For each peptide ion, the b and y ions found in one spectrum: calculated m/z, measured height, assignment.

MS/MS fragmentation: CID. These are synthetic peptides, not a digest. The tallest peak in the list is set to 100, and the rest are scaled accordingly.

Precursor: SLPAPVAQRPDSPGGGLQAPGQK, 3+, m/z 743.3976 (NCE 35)
930.490	100 <y19++>
715.873	7 <b15++>
832.429	7 <y17++>
796.911	5 <y16++>
369.213	4 <b4>
636.372	3 <b7>
900.474	3 <b19++>
1096.575	3 <y12>
800.926	3 <b17++>
628.341	2 <y6>
429.246	2 <y4>
920.531	2 <b9>
732.881	2 <y15++>
764.430	2 <b8>
798.447	1 <y8>
500.283	1 <y5>
548.791	1 <y12++>
505.275	1 <y11++>
610.325	1 <b12++>
687.362	1 <b14++>
1009.543	1 <y11>
298.176	1 <b3>
565.334	1 <b6>
881.963	1 <y18++>
1219.643	1 <b12>
855.468	1 <y9>
1041.540	1 <b22++>
864.955	1 <b18++>
977.511	1 <b21++>
1017.584	1 <b10>
912.490	1 <y10>
371.216	1 <y7++>
566.809	1 <b11++>
509.296	1 <b10++>
456.749	1 <y10++>
1308.654	1 <y14>
1132.611	1 <b11>
1211.601	1 <y13>
460.769	1 <b9++>
332.193	1 <y3>
606.304	1 <y13++>
949.000	1 <b20++>
215.126	1 <y4++>
428.238	1 <y9++>
1600.844	1 <b17>
275.171	1 <y2>
1373.717	1 <b14>
201.123	1 <b2>
1430.739	1 <b15>
314.674	1 <y6++>

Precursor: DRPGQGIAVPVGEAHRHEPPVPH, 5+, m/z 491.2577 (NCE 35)
447.743	100 <b9++>
553.286	90 <y9++>
553.290	90 <y15+++>
611.290	52 <b6>
546.303	48 <y5>
614.664	36 <y17+++>
554.268	33 <b5>
398.209	30 <b8++>
277.638	24 <b5++>
306.148	16 <b6++>
779.897	16 <y14++>
593.312	16 <b17+++>
156.077	13 <y1>
724.374	12 <b7>
426.210	12 <b4>
449.251	11 <y4>
795.411	11 <b8>
588.805	10 <y10++>
253.130	10 <y2>
574.315	9 <b12++>
272.135	9 <b2>
636.326	8 <b18+++>
674.354	7 <b14++>
653.326	6 <y11++>
362.690	6 <b7++>
681.837	6 <y12++>
668.677	5 <b19+++>
273.655	4 <y5++>
701.028	3 <b20+++>
675.346	3 <y6>
213.608	3 <b4++>
352.198	3 <y3>
676.357	3 <y19+++>
406.706	3 <y7++>
894.479	3 <b9>
727.715	3 <y21+++>
338.177	3 <y6++>
731.371	3 <y13++>
369.188	2 <b3>
369.193	2 <y9+++>
185.098	2 <b3++>
734.051	2 <b21+++>
695.364	2 <y20+++>
864.950	2 <y16++>
829.432	1 <y15++>
225.129	1 <y4++>
496.270	1 <b10++>
766.401	1 <b22+++>
742.884	1 <b15++>
323.507	1 <y8+++>
271.473	1 <y7+++>
812.405	1 <y7>
1042.543	1 <y20++>
1105.565	1 <y9>
889.464	1 <b17++>
487.916	1 <y13+++>
1091.069	1 <y21++>
921.492	1 <y17++>
950.003	1 <y18++>
1002.512	1 <b19++>
1090.600	1 <b11>

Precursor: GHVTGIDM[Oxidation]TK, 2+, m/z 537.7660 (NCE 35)
781.376	100 <y7>
880.444	69 <y8>
195.088	57 <b2>
294.156	55 <b3>
680.328	47 <y6>
680.336	47 <b7>
395.196	33 <y3>
395.204	33 <b4>
510.223	18 <y4>
565.309	11 <b6>
452.225	9 <b5>
623.307	7 <y5>
509.255	6 <y9++>
928.419	4 <b9>
827.372	4 <b8>
248.160	3 <y2>
312.157	2 <y5++>
414.189	1 <b8++>
440.726	1 <y8++>
464.713	1 <b9++>
283.158	1 <b6++>
391.192	1 <y7++>

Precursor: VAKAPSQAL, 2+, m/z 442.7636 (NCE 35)
377.216	100 <b8++>
714.414	82 <y7>
586.320	35 <y6>
682.388	35 <b7>
753.425	24 <b8>
515.282	24 <y5>
171.113	23 <b2>
370.245	21 <b4>
203.139	19 <y2>
341.698	18 <b7++>
785.452	17 <y8>
299.208	14 <b3>
554.330	6 <b6>
132.102	4 <y1>
467.298	4 <b5>
418.230	4 <y4>
393.229	2 <y8++>
331.198	2 <y3>
357.711	1 <y7++>
234.152	1 <b5++>

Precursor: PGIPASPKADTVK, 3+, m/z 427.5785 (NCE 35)
507.285	100 <y10++>
592.338	63 <y12++>
155.081	32 <b2>
563.827	26 <y11++>
268.166	25 <b3>
379.724	22 <y7++>
347.229	20 <y3>
467.753	16 <b10++>
523.287	10 <b6>
147.113	9 <y1>
458.759	8 <y9++>
533.293	8 <y5>
758.441	6 <y7>
410.240	5 <b9++>
436.255	4 <b5>
845.473	3 <y8>
661.388	3 <y6>
462.256	2 <y4>
567.811	2 <b12++>
331.198	2 <y6++>
518.277	1 <b11++>
423.240	1 <y8++>
365.218	1 <b4>
1013.563	1 <y10>
246.181	1 <y2>
916.510	1 <y9>
620.340	1 <b7>
374.721	1 <b8++>
934.499	1 <b10>
1035.547	1 <b11>
748.435	1 <b8>
267.150	1 <y5++>
819.472	1 <b9>
174.118	1 <y3++>

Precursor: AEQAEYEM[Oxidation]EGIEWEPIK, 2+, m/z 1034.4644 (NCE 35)
971.520	100 <y8>
801.414	91 <y6>
1711.679	64 <b14>
1267.515	60 <b11>
529.225	56 <b5>
1247.598	50 <y10>
672.372	49 <y5>
357.250	48 <y3>
1539.704	45 <y12>
1376.640	44 <y11>
1582.637	40 <b13>
1097.409	39 <b9>
1396.557	37 <b12>
486.263	35 <y8++>
486.292	35 <y4>
1100.562	29 <y9>
934.425	24 <y15++>
968.367	23 <b8>
821.331	21 <b7>
914.498	18 <y7>
1668.746	14 <y13>
692.289	14 <b6>
870.395	11 <y14++>
1154.431	11 <b10>
1739.783	9 <y14>
1921.816	7 <b16>
329.146	7 <b3>
550.785	5 <y9++>
400.183	4 <b4>
770.355	4 <y12++>
834.877	4 <y13++>
624.302	3 <y10++>
1808.732	1 <b15>

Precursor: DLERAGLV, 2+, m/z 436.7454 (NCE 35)
644.373	100 <y6>
755.405	98 <b7>
378.206	36 <b7++>
229.118	33 <b2>
515.330	27 <y5>
514.262	17 <b4>
642.321	16 <b6>
359.229	12 <y4>
585.299	11 <b5>
358.161	9 <b3>
231.170	8 <y2>
288.192	4 <y3>
321.664	2 <b6++>
322.690	1 <y6++>
258.169	1 <y5++>
118.086	1 <y1>
293.153	1 <b5++>

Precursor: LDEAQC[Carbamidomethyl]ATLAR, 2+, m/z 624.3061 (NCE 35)
691.356	100 <y6>
819.414	70 <y7>
460.288	54 <y4>
890.451	46 <y8>
531.325	40 <y5>
359.240	35 <y3>
557.257	26 <b5>
429.198	24 <b4>
510.251	23 <y9++>
246.156	23 <y2>
788.324	20 <b7>
229.118	19 <b2>
1002.456	19 <b9>
1019.494	18 <y9>
358.161	16 <b3>
1073.493	16 <b10>
889.372	14 <b8>
717.287	13 <b6>
567.764	10 <y10++>
410.211	5 <y7++>
1134.521	4 <y10>
445.729	1 <y8++>
175.119	1 <y1>
346.181	1 <y6++>

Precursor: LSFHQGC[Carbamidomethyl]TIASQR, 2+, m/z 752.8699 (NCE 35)
892.431	100 <y8>
1020.489	70 <y9>
579.278	52 <y10++>
652.812	37 <y11++>
613.309	28 <b5>
461.247	21 <y4>
696.328	18 <y12++>
485.251	17 <b4>
1115.530	14 <b10>
835.409	12 <y7>
1044.493	12 <b9>
675.378	11 <y6>
390.210	10 <y3>
1157.548	8 <y10>
574.331	8 <y5>
670.331	6 <b6>
830.361	5 <b7>
1330.621	5 <b12>
510.748	3 <y9++>
931.409	3 <b8>
1202.562	3 <b11>
303.178	2 <y2>
558.269	1 <b10++>
522.750	1 <b9++>
665.814	1 <b12++>
1304.616	1 <y11>
601.785	1 <b11++>
348.192	1 <b3>
338.193	1 <y6++>
466.208	1 <b8++>
1391.648	1 <y12>

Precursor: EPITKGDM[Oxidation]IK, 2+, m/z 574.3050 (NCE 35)
509.784	100 <y9++>
461.257	32 <y8++>
808.423	24 <y7>
579.281	24 <y5>
407.232	22 <y3>
404.715	15 <y7++>
707.376	14 <y6>
1001.497	7 <b9>
741.378	7 <b7>
921.507	6 <y8>
260.197	3 <y2>
441.234	3 <b4>
522.259	2 <y4>
1018.560	2 <y9>
626.351	2 <b6>
340.187	2 <b3>
888.413	1 <b8>
501.252	1 <b9++>
227.103	1 <b2>
354.191	1 <y6++>